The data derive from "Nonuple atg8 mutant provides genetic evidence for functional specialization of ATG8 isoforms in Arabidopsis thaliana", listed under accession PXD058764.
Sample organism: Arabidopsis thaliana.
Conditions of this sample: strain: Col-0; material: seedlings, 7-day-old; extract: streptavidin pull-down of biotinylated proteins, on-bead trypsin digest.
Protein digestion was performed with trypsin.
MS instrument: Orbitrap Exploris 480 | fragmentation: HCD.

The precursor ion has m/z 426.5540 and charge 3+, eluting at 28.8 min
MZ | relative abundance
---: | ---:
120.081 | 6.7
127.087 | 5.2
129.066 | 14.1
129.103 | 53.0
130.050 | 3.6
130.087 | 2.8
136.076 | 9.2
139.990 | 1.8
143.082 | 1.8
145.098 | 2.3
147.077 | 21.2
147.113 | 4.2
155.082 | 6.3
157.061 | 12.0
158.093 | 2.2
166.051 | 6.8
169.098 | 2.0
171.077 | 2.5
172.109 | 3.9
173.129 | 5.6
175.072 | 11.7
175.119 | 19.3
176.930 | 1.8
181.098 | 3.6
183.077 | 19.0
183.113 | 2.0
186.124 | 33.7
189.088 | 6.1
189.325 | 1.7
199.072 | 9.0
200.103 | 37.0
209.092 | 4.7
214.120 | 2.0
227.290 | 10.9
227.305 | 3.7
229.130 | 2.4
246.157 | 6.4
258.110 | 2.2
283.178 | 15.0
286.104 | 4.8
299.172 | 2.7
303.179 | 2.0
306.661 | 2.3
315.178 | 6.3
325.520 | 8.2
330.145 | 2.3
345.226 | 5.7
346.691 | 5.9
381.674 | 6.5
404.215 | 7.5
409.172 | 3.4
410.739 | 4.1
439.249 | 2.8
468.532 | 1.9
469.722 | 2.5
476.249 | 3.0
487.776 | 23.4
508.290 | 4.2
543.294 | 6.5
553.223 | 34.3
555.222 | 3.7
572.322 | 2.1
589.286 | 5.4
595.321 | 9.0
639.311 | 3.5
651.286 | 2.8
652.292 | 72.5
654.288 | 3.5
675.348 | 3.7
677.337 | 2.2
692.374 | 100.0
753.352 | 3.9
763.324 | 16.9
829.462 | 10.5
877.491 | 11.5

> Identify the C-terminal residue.
R = arginine.

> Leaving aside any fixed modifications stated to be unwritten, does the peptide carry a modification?
The answer is no.

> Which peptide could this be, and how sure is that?
SSEPGKPSYVAR - very strong

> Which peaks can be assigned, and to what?
692.374 -> y6; 487.776 -> y9(2+); 147.077 -> a2; 175.119 -> y1; 283.178 -> internal-PGK; 157.061 -> b2-H2O; 175.072 -> b2; 877.491 -> y8; 136.076 -> immonium Y; 595.321 -> y5; 325.520 -> y9(3+); 543.294 -> y10-H2O(2+); 246.157 -> y2; 346.691 -> y6(2+); 345.226 -> y3; 286.104 -> b3-H2O; 508.290 -> y4; 410.739 -> y7(2+); 675.348 -> y6-NH3; 476.249 -> internal-KPSY; 439.249 -> y8(2+); 229.130 -> y2-NH3; 158.093 -> y1-NH3